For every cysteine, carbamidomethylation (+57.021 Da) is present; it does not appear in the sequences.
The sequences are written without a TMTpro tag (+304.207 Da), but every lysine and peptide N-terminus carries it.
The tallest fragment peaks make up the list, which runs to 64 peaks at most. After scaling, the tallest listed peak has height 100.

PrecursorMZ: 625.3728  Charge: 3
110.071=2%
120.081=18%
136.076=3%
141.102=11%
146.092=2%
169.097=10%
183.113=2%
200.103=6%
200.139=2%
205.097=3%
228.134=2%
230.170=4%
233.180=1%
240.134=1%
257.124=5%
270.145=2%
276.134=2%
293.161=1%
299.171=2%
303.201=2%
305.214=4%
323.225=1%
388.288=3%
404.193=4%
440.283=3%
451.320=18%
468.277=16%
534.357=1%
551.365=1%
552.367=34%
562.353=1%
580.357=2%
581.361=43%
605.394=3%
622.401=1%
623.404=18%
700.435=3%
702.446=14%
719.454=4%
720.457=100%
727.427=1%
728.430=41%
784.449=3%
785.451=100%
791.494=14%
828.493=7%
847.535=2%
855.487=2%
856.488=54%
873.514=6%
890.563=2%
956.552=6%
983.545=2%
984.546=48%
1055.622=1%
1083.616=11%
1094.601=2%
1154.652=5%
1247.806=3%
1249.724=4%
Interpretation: YIFGAQVAPATK, 0.99
PTMs: only the fixed ones | Calculated mass: 1873.0959 Da | Precursor error: +0.4 ppm | Matched intensity: 93% | Organism: Rattus norvegicus | Order not shown by the fragments: none
Peaks accounted for: 120.08 is imm F, 136.08 is imm Y, 141.10 is internal-AP-CO, 169.10 is internal-AP, 200.10 is internal-AQ, 200.14 is internal-QV-CO, 205.10 is internal-FG, 228.13 is internal-QV, 240.13 is internal-APA, 257.12 is internal-GAQ, 270.15 is internal-PAT, 276.13 is internal-FGA, 299.17 is internal-AQV, 303.20 is y3-H2O++, 305.21 is tag ion, 404.19 is internal-FGAQ, 440.28 is a1, 451.32 is y1, 468.28 is b1, 534.36 is y2-H2O, 552.37 is y2, 581.36 is b2, 605.39 is y3-H2O, 623.40 is y3, 700.44 is a3, 702.45 is y4-H2O, 720.46 is y4, 728.43 is b3, 785.45 is b4, 791.49 is y5, 828.49 is a5, 856.49 is b5, 890.56 is y6, 956.55 is a6, 984.55 is b6, 1055.62 is a7, 1083.62 is b7, 1154.65 is b8

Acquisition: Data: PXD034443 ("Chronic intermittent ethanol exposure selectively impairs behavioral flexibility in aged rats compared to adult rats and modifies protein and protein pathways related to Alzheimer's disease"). The sample comes from Rattus norvegicus. Conditions of this sample: material: hippocampus; time: young adult (8 weeks old at start); tmt mix: ethanol gavage and water gavage rats; fraction: 20. Peptides were generated by digestion with trypsin. Which instrument? Q Exactive HF.